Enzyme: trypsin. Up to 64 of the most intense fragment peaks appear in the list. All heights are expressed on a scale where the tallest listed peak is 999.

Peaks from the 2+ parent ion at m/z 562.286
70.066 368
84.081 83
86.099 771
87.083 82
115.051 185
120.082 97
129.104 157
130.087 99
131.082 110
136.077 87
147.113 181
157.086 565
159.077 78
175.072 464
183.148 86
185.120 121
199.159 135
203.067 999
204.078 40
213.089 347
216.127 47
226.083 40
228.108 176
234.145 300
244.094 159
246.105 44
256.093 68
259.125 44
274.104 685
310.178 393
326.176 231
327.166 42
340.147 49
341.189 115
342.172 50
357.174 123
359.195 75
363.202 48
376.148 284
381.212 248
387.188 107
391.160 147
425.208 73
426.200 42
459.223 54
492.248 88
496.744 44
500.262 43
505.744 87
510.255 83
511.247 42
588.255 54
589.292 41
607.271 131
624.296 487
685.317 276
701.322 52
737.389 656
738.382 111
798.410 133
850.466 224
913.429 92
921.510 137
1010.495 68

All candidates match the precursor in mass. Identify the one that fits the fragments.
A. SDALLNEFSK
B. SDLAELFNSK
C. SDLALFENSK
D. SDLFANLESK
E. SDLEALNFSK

SDALLNEFSK, candidate A.

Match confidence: confident
Fragment matches: 147.113 y(1) +K, 234.145 y(2) +S, 381.212 y(3) +F, 510.255 y(4) +E, 624.296 y(5) +N, 737.389 y(6) +L, 850.466 y(7) +L, 921.510 y(8) +A, 203.067 b(2) +SD, 274.104 b(3) +A, 387.188 b(4) +L, 500.262 b(5) +L, 129.104 y(1)-H2O, 130.087 y(1)-NH3, 363.202 y(3)-H2O, 492.248 y(4)-H2O, 607.271 y(5)-NH3, 256.093 b(3)-H2O, 175.072 a(2), 246.105 a(3), 359.195 a(4), 226.083 int(NE-H2O), 244.094 int(NE), 357.174 int(LNE), 391.160 int(NEF), 84.081 Imm-K-NH3, 86.099 Imm-L/I, 120.082 Imm-F, 738.382 y(6) 13C